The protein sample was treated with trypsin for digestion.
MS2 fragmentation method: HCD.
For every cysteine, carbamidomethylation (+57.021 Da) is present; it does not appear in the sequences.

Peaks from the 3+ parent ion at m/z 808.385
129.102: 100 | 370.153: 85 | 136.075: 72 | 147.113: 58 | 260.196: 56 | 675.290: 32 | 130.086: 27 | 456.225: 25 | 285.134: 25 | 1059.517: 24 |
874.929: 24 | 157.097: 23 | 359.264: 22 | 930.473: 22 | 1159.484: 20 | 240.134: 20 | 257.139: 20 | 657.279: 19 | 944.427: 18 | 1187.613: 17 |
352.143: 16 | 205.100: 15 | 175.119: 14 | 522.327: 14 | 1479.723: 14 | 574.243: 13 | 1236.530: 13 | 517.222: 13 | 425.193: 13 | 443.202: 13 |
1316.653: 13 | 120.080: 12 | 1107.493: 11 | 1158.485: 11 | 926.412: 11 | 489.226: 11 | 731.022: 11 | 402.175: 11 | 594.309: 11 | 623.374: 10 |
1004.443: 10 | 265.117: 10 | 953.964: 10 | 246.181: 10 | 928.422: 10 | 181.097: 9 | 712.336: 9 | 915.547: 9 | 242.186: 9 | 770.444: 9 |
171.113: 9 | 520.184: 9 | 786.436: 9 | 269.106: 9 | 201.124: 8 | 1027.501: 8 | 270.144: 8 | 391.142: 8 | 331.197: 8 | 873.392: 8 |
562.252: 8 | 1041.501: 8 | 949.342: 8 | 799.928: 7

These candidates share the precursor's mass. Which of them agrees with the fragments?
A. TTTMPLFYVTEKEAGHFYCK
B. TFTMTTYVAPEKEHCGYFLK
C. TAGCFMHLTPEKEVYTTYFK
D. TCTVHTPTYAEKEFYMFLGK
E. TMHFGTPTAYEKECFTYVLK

(E)
Matched fragment ions of the b and y series: 1 for A, 2 for B, 1 for C, 1 for D and 23 for E.

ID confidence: firm, 99%
Peak assignments:
F immonium	120.080
y1-H2O	129.102
y1-NH3	130.086
Y immonium	136.075
y1	147.113
a2	205.100
y2-H2O	242.186
int HF-CO	257.139
y2	260.196
int TY	265.117
int MH	269.106
int PTA	270.144
int HF	285.134
b3-H2O	352.143
y3	359.264
b3	370.153
int HFGT	443.202
a4	489.226
b4	517.222
y4	522.327
int PTAYE	562.252
b5	574.243
y9++	594.309
y5	623.374
b6-H2O	657.279
b6	675.290
y18+++	731.022
y6	770.444
b8	873.392
y14++	874.929
b9-H2O	926.412
y7	930.473
b9	944.427
y16++	953.964
y17++	1027.501
y8-H2O	1041.501
y8	1059.517
b10	1107.493
y9	1187.613
b11	1236.530
y10	1316.653
y11	1479.723